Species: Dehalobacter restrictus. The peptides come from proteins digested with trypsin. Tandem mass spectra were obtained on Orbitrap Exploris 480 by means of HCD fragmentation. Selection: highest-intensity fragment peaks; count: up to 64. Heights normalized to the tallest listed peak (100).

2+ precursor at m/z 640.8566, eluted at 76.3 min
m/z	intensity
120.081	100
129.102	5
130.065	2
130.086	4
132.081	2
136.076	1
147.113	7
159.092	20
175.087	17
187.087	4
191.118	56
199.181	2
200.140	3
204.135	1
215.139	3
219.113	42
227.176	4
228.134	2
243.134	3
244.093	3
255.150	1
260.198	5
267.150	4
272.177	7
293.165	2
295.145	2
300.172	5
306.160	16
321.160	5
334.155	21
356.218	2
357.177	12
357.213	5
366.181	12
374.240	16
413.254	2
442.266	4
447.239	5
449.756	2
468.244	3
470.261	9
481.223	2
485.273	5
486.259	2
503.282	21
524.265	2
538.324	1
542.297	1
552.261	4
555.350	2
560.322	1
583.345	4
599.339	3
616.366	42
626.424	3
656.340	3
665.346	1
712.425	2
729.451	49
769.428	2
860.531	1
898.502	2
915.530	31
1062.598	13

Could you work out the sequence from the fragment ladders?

The neutral mass is 1279.699 Da for the 2+ precursor at m/z 640.8566.

The y series goes from the C-terminus, and its starting value is water plus a proton (19.018):
y1 147.113: +128.095 = K
y2 260.198: +113.085 = L/I
y3 374.240: +114.042 = N
y4 503.282: +129.042 = E
y5 616.366: +113.084 = L/I
y6 729.451: +113.085 = L/I
y7 915.530: +186.079 = W
y8 1062.598: +147.068 = F
MH+ minus the last y ion: 218.11 = tentatively A + F, order unknown

The b series is read from the N-terminus and starts from a proton (1.007):
b2 219.113: +218.106 = tentatively A + F, order unknown
b3 366.181: +147.068 = F
b4 552.261: +186.080 = W
b5 665.346: +113.085 = L/I

That gives {218.106}FWLLENLK; these steps do not settle the rest. Any L could be I.

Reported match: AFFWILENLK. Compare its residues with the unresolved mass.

218.106: AF, 218.106 by calculation
Calculated mass 1279.696 Da; observed 1279.699 Da.

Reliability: very strong
Peak annotations: 120.081 immonium F, 191.118 a2+, 729.451 y6+, 219.113 b2+, 616.366 y5+, 915.530 y7+, 334.155 FW internal, 503.282 y4+, 159.092 immonium W, 374.240 y3+, 306.160 FW-CO internal, 1062.598 y8+, 366.181 b3+, 357.177 LEN internal, 470.261 ILEN internal, 147.113 y1+, 260.198 y2+, 129.102 y1-H2O+, 447.239 FWI internal, 300.172 y5-NH3++, 485.273 y4-H2O+, 357.213 y3-NH3+, 267.150 FF-CO internal, 552.261 b4+, 130.086 y1-NH3+, 227.176 IL internal, 244.093 EN internal, 243.134 LE internal, 599.339 y5-NH3+, 215.139 LE-CO internal, 200.140 NL-CO internal, 449.756 y7-NH3++, 712.425 y6-NH3+, 524.265 a4+, 228.134 NL internal, 898.502 y7-NH3+, 199.181 IL-CO internal, 413.254 WIL internal, 486.259 y4-NH3+, 356.218 ILE internal, 481.223 FFW internal, 295.145 FF internal, 665.346 b5+, 560.322 FWIL internal, 542.297 WILE internal